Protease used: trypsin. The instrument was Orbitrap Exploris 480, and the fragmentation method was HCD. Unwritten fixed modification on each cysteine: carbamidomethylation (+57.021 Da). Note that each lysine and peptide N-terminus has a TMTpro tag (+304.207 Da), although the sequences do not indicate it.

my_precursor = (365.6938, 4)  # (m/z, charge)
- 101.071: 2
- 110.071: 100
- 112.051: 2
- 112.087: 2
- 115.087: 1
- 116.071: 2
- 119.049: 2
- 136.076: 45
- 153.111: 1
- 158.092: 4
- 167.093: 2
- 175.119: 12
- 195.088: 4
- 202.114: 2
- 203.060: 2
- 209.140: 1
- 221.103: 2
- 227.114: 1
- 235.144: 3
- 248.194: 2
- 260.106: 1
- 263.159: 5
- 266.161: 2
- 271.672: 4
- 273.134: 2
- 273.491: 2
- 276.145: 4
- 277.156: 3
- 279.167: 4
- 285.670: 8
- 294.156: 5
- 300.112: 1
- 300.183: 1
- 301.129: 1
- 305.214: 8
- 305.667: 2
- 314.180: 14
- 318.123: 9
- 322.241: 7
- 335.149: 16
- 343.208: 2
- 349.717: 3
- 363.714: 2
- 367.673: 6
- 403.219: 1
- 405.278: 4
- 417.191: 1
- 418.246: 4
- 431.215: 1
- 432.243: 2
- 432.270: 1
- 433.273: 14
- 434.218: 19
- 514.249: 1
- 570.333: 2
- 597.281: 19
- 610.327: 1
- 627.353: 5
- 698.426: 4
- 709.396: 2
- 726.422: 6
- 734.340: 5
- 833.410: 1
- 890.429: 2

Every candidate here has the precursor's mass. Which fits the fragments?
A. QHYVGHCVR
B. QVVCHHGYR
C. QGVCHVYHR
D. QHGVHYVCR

It's D: QHGVHYVCR.

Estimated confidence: confident
Interpreted peaks: 175.12 is y1; 335.15 is y2; 434.22 is y3; 597.28 is y4; 734.34 is y5; 367.67 is y5²⁺; 833.41 is y6; 890.43 is y7; 514.25 is y8²⁺; 433.27 is b1; 570.33 is b2; 285.67 is b2²⁺; 627.35 is b3; 314.18 is b3²⁺; 726.42 is b4; 363.71 is b4²⁺; 432.24 is b5²⁺; 158.09 is y1-NH3; 318.12 is y2-NH3; 417.19 is y3-NH3; 277.16 is b2-NH3²⁺; 610.33 is b3-NH3; 305.67 is b3-NH3²⁺; 709.40 is b4-NH3; 405.28 is a1; 698.43 is a4; 167.09 is HG-CO internal; 195.09 is HG internal; 260.11 is VC internal; 273.13 is HY-CO internal; 294.16 is HGV internal; 301.13 is HY internal; 431.22 is HGVH internal; 101.07 is immonium Q; 110.07 is immonium H; 112.09 is immonium R-NH3; 136.08 is immonium Y; 305.21 is whole tag